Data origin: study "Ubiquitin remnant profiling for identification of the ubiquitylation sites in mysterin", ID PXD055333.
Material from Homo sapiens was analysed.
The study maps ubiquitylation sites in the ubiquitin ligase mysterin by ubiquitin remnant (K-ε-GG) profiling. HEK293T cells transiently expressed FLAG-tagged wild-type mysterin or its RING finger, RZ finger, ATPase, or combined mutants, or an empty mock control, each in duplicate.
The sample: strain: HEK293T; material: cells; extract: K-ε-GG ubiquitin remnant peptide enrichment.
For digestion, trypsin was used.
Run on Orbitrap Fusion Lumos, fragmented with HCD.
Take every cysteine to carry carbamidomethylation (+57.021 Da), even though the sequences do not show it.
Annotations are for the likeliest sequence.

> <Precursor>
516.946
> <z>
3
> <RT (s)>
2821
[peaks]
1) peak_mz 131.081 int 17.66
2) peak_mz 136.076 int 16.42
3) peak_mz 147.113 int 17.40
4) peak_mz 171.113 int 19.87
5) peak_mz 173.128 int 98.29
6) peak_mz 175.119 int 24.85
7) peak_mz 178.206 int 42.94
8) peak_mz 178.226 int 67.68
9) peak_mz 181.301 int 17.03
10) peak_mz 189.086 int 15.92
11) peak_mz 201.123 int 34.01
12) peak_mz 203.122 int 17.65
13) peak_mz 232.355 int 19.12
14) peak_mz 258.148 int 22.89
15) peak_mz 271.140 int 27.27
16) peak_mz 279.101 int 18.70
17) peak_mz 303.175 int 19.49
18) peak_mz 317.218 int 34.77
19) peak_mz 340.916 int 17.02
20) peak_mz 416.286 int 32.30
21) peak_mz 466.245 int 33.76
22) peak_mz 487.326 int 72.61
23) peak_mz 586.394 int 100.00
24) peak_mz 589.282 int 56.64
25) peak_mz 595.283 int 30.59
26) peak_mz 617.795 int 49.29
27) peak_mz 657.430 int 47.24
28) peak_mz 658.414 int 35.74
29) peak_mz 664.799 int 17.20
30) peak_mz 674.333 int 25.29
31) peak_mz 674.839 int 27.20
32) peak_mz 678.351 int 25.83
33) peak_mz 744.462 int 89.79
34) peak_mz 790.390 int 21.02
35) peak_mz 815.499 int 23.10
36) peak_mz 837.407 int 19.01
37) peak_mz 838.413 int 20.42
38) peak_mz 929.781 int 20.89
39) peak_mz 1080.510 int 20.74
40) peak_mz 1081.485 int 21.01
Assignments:
147.113: y1
189.086: b2
317.218: y3
416.286: y4
487.326: y5
586.394: y6
657.430: y7
744.462: y8
815.499: y9
Match: TSK[GG]DTSASAVAVGLK
Match confidence: near certain
Modified residues: a diglycine remnant of ubiquitin on K3
Theoretical neutral mass: 1547.8155 Da
Matched intensity: 32%
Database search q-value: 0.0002
Protein's organism: Homo sapiens
Neutral mass: 1547.816 Da